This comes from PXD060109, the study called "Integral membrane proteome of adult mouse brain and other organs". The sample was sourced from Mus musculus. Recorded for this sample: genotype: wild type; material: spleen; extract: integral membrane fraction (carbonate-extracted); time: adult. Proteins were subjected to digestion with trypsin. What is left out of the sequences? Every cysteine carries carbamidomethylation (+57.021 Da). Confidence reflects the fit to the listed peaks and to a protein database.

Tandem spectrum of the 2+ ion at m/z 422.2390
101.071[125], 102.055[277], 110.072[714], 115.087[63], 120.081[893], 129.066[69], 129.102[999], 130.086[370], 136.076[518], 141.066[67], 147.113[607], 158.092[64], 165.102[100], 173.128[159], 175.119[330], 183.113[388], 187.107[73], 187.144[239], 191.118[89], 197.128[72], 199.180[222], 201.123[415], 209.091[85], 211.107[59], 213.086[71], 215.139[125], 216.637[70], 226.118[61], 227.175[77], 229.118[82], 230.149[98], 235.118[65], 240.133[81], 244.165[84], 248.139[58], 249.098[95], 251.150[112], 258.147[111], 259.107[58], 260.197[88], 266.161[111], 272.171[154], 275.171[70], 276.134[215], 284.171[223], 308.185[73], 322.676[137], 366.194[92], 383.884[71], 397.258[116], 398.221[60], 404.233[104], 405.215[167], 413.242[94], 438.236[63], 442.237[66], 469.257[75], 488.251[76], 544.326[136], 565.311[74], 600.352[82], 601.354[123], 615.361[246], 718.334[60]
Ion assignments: {"y1 +K": 147.113, "y2 +H": 284.171, "y3 +L": 397.258, "y4 +F": 544.326, "y5 +A": 615.361, "y5^2": 308.185, "b2 +EV": 229.118, "y1-18": 129.102, "y1-17": 130.086, "y2-18": 266.161, "b2-18": 211.107, "a1": 102.055, "a2": 201.123, "int. FLH": 398.221, "int. AFLH": 469.257, "immonium H": 110.072, "immonium F": 120.081}
Peptide: EVAFLHK, very strong, 98%
Monoisotopic mass: 842.4650 Da
Intensity explained: 49%
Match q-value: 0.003
Observed mass: 842.463 Da
Order not shown by the fragments: E1-V2